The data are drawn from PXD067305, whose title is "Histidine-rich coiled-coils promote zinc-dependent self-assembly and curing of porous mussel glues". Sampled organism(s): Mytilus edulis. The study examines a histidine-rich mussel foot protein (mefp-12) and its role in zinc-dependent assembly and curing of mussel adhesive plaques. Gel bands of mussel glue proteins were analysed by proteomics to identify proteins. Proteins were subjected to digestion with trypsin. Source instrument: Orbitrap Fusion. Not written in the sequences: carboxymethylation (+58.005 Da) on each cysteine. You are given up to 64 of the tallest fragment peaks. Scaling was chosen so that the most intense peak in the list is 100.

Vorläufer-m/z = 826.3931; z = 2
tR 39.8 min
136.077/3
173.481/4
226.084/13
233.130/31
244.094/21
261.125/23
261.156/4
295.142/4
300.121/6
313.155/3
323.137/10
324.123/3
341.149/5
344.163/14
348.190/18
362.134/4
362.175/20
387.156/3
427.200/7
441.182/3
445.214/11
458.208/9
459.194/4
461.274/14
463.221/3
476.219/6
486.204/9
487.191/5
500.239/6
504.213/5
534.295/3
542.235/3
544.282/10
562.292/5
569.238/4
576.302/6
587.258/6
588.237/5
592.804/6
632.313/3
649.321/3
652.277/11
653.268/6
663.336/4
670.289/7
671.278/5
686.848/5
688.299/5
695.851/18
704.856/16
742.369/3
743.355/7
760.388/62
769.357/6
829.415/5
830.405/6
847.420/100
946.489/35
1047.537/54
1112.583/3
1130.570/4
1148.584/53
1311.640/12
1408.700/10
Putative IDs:
1. ENPYTTVSPSDISNK (prob. 99%)
Modifications: none
Chemical formula: C70H110N18O28
Matched intensity: 82%
Backbone bonds with an ion: 12 of 14
Protein match: F-actin cross-linking protein (MEDL_7186, A0A8S3Q5J1)
Taxon: Mytilus edulis
Residues whose order the peaks leave open: E1-N2, N14-K15
Identified fragments: 847.420 y8, 760.388 y7, 1047.537 y10, 1148.584 y11, 946.489 y9, 233.130 internal-PY-CO, 261.125 internal-PY, 244.094 b2, 362.175 internal-PYT, 348.190 y3, 695.851 y13-H2O 2+, 704.856 y13 2+, 344.163 internal-PYT-H2O, 461.274 y4, 226.084 b2-H2O, 1311.640 y12, 1408.700 y13, 323.137 b3-H2O, 486.204 b4-H2O, 743.355 y7-NH3, 476.219 a4, 576.302 y5, 500.239 internal-PSDIS, 300.121 internal-PSD, 829.415 y8-H2O, 588.237 b5-NH3, 504.213 b4, 341.149 b3, 562.292 internal-PYTTV, 688.299 b6-H2O, 261.156 y2, 663.336 y6, 1130.570 y11-H2O, 387.156 internal-SPSD, 463.221 internal-PYTT, 136.077 Imm-Y, 313.155 a3, 324.123 b3-NH3, 649.321 internal-PYTTVS